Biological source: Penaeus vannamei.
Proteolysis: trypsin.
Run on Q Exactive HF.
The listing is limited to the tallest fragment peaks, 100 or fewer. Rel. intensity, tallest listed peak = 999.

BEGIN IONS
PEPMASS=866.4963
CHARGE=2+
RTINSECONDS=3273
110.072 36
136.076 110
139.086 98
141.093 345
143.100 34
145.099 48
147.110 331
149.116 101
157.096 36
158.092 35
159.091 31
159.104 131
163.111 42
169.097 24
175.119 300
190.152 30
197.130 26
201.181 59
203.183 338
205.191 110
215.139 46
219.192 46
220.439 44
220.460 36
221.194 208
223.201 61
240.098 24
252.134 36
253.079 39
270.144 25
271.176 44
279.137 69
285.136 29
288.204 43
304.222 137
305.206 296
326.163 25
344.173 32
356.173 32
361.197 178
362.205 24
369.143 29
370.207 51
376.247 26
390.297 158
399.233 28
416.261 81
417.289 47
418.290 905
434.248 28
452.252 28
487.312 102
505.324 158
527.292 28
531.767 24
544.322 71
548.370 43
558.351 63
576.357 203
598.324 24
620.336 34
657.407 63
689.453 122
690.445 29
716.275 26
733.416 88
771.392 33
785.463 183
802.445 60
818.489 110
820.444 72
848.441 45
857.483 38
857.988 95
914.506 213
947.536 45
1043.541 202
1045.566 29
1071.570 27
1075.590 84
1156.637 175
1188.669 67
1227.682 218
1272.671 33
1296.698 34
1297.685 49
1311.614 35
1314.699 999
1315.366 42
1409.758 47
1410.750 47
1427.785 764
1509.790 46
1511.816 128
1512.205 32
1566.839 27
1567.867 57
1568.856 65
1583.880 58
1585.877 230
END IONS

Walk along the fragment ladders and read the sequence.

The neutral mass of the precursor (m/z 866.4963, 2+) is 1730.978 Da.

y ions, from the C-terminus, starting at water plus a proton (19.018):
y1 175.119: +156.101 = R
y2 288.204: +113.085 = L/I
y3 416.261: +128.057 = Q
y4 544.322: +128.061 = Q
y5 657.407: +113.085 = L/I
y6 785.463: +128.056 = Q
y7 914.506: +129.043 = E
y8 1043.541: +129.035 = E
y9 1156.637: +113.096 = L/I
y10 1227.682: +71.045 = A
y11 1314.699: +87.017 = S
Step from the final y ion to the whole peptide (MH+): 417.29 = L/I with the terminal +304.21

b ions: N-terminus first, starting mass one proton (1.007):
b1 418.290: +417.283 = L/I with the terminal +304.21
b2 505.324: +87.034 = S
b3 576.357: +71.033 = A
b4 689.453: +113.096 = L/I
b5 818.489: +129.036 = E
b6 947.536: +129.047 = E
b7 1075.590: +128.054 = Q
b8 1188.669: +113.079 = L/I

The match is (itraq8)-ISALEEQLQQIR (calculated mass 1730.983 Da). These steps cannot tell L from I.

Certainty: 99%
Assignments:
| m/z | ion |
|---|---|
| 158.09 | y1-NH3+ |
| 175.12 | y1+ |
| 271.18 | y2-NH3+ |
| 288.20 | y2+ |
| 370.21 | internal-QLQ |
| 390.30 | a1+ |
| 399.23 | y3-NH3+ |
| 416.26 | y3+ |
| 418.29 | b1+ |
| 487.31 | b2-H2O+ |
| 505.32 | b2+ |
| 527.29 | y4-NH3+ |
| 544.32 | y4+ |
| 548.37 | a3+ |
| 558.35 | b3-H2O+ |
| 576.36 | b3+ |
| 657.41 | y5+ |
| 689.45 | b4+ |
| 785.46 | y6+ |
| 818.49 | b5+ |
| 857.48 | precursor-H2O++ |
| 857.99 | precursor-NH3++ |
| 914.51 | y7+ |
| 947.54 | b6+ |
| 1043.54 | y8+ |
| 1075.59 | b7+ |
| 1156.64 | y9+ |
| 1188.67 | b8+ |
| 1227.68 | y10+ |
| 1296.70 | y11-H2O+ |
| 1297.69 | y11-NH3+ |
| 1314.70 | y11+ |
| 1427.79 | b10-NH3+ |